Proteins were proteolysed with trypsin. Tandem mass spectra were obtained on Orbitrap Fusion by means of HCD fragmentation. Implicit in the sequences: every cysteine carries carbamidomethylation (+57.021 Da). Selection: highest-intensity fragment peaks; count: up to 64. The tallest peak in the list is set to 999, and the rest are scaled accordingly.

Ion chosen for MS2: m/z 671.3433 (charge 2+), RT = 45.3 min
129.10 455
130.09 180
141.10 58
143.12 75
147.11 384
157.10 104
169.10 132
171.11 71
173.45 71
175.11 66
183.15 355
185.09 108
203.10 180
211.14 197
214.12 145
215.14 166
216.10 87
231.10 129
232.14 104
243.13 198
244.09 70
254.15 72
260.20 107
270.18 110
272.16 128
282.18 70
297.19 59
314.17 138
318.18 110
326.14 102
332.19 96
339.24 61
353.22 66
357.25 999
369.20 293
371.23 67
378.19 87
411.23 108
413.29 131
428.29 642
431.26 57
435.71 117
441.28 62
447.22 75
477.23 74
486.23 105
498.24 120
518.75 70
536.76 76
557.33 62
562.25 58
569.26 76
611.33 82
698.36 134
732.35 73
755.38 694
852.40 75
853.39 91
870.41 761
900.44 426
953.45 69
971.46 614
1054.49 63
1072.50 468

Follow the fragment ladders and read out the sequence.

The precursor at m/z 671.3433 with charge 2+ has a neutral mass of 1340.672 Da.

In the y series, reading runs from the C-terminus and begins at water plus a proton (19.018):
y2 232.14: +213.12 = tentatively G + R, or N + V, order unknown
y3 369.20: +137.06 = H
y4 498.24: +129.04 = E
y5 611.33: +113.09 = L/I
y6 698.36: +87.03 = S
y7 755.38: +57.02 = G
y8 870.41: +115.03 = a mass that would fit D
y9 971.46: +101.05 = T
y10 1072.50: +101.04 = T
Interval from the last y ion to the full peptide (MH+): 269.18 = tentatively L/I + R, order unknown

Start at 1.007 (a proton) and follow the b series from the N-terminus:
b? 157.10: +156.09 = tentatively R, or G + V, order unknown
b? 270.18: +113.08 = L/I
b? 371.23: +101.05 = T

So far the sequence reads [156.09 Da]LTT[115.03 Da]GSLEH[213.12 Da], with masses in place of the unread parts. I and L are not distinguished.

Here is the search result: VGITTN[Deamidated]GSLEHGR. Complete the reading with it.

VG weighs 156.090, for the gap of 156.09.
N[Deamidated] weighs 115.027, for the gap of 115.03.
GR weighs 213.123, for the gap of 213.12.
Peptide mass: 1340.668 Da (calculated).

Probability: 99%
Explained peaks: 232.14 y2 | 369.20 y3 | 498.24 y4 | 611.33 y5 | 698.36 y6 | 755.38 y7 | 378.19 y7++ | 870.41 y8 | 435.71 y8++ | 971.46 y9 | 486.23 y9++ | 1072.50 y10 | 536.76 y10++ | 157.10 b2 | 270.18 b3 | 371.23 b4 | 852.40 y8-H2O | 853.39 y8-NH3 | 953.45 y9-H2O | 477.23 y9-H2O++ | 1054.49 y10-H2O | 353.22 b4-H2O | 129.10 a2 | 143.12 internal GI-CO | 171.11 internal GI | 175.11 internal TT-CO | 185.09 internal TT-H2O | 203.10 internal TT | 215.14 internal IT | 243.13 internal LE | 254.15 internal GIT-H2O | 272.16 internal GIT